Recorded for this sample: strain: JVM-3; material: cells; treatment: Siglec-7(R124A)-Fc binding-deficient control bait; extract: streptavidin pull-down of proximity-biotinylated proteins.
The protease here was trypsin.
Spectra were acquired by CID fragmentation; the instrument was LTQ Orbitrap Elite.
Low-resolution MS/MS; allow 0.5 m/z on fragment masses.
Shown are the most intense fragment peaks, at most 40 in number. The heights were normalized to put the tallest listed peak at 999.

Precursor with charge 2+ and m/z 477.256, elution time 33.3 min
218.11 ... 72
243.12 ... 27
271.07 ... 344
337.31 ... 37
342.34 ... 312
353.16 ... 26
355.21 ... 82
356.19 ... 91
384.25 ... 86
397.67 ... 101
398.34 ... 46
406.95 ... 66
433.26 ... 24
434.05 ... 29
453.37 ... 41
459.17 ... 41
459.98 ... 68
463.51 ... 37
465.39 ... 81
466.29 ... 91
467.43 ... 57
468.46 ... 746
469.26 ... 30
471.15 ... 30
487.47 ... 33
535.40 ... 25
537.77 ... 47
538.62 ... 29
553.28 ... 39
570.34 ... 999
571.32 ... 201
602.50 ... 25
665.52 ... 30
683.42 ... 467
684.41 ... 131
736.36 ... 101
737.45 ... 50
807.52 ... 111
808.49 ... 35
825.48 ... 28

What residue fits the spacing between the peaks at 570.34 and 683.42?
Taking the difference yields 113.08, in agreement with leucine or isoleucine (L/I), residue mass 113.08.

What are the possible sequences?
[Formyl]-IEISQHAK
Est. probability: 0.85

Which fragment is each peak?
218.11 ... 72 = y2+
243.12 ... 27 = a2+
271.07 ... 344 = b2+
337.31 ... 37 = y3-H2O+
342.34 ... 312 = y6++
353.16 ... 26 = ?
355.21 ... 82 = y3+
356.19 ... 91 = a3+
384.25 ... 86 = b3+
397.67 ... 101 = y7-H2O++
398.34 ... 46 = ?
406.95 ... 66 = ?
433.26 ... 24 = ?
434.05 ... 29 = ?
453.37 ... 41 = b4-H2O+
459.17 ... 41 = ?
459.98 ... 68 = ?
463.51 ... 37 = ?
465.39 ... 81 = ?
466.29 ... 91 = y4-NH3+
467.43 ... 57 = ?
468.46 ... 746 = precursor-H2O++
469.26 ... 30 = ?
471.15 ... 30 = b4+
487.47 ... 33 = ?
535.40 ... 25 = ?
537.77 ... 47 = ?
538.62 ... 29 = ?
553.28 ... 39 = y5-NH3+
570.34 ... 999 = y5+
571.32 ... 201 = y5+ M+1
602.50 ... 25 = ?
665.52 ... 30 = ?
683.42 ... 467 = y6+
684.41 ... 131 = y6+ M+1
736.36 ... 101 = b6+
737.45 ... 50 = b6+ M+1
807.52 ... 111 = b7+
808.49 ... 35 = b7+ M+1
825.48 ... 28 = ?

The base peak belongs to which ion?
m/z: 570.34 | Ion: y5+ | Description: the last 5 residues (SQHAK), charge 1+

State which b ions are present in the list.
b2, b3, b4, b6 and b7.